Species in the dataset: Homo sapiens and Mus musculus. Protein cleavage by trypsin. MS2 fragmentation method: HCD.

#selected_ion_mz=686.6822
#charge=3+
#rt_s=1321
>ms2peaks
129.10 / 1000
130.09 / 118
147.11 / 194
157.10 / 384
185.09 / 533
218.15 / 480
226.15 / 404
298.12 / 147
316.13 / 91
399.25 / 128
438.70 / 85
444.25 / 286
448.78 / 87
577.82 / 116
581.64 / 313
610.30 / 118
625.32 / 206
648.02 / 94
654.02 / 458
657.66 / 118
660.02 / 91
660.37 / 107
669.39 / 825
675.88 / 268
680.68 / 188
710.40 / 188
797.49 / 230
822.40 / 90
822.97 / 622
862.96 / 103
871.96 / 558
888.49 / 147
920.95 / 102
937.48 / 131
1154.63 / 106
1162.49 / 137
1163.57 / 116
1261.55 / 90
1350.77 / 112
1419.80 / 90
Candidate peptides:
  NTLQVLKNNLYTDSFC(cam)K 50%
  GRGGGRPPPQVC(cam)PGWSPPAK 5%
Another sequence also explains some of the peaks.
Identified fragments for the leading candidate: y1 (147.11), y10 (1261.55), b6 (669.39), b7 (797.49), b7(2+) (399.25), y1-H2O (129.10), y1-NH3 (130.09), p-H2O(3+) (680.68)